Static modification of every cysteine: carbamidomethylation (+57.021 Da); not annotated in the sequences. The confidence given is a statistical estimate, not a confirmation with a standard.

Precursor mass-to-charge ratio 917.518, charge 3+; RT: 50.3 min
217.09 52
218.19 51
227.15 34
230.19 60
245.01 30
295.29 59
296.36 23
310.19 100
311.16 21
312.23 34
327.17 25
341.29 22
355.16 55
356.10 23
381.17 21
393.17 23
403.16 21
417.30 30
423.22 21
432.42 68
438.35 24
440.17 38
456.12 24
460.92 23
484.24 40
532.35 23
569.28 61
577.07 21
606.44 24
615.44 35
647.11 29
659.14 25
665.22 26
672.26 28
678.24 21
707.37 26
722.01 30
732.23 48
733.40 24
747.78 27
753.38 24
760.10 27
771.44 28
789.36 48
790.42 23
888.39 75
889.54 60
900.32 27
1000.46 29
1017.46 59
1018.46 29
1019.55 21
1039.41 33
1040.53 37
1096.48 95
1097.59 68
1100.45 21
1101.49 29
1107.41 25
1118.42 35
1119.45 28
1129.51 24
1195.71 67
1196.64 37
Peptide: IK(but)QEYGVETKPVIVGPYTFVTLAK
Reliability: 60%
Runners-up: none
Fragment assignments: b2 = 312.23, b3-NH3 = 423.22, y4 = 432.42, b3 = 440.17, b4 = 569.28, b11++ = 672.26, y6 = 678.24, b12++ = 722.01, b5 = 732.23, b5 M+1 = 733.40, y14++ = 753.38, b6-H2O or y21+++ = 771.44, b6 = 789.36, b6 M+1 = 790.42, b7 = 888.39, b8-NH3 = 1000.46, b8 = 1017.46, b8 M+1 = 1018.46, y9 = 1039.41, y10 = 1096.48, y10 M+1 = 1097.59, b9-H2O = 1100.45, b9-NH3 or b19-H2O++ = 1101.49, b9 = 1118.42, b9 M+1 = 1119.45, y11 = 1195.71, y11 M+1 = 1196.64

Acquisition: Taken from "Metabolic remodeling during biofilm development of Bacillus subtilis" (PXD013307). Organism of origin: Bacillus subtilis subsp. subtilis NCIB 3610 = ATCC 6051 = DSM 10. Recorded for this sample: strain: NCIB 3610; material: pellicle biofilm cells; time: 28 h. Proteins were cut into peptides with trypsin. Peptides were fragmented with HCD. Low-resolution MS/MS; allow 0.5 m/z on fragment masses.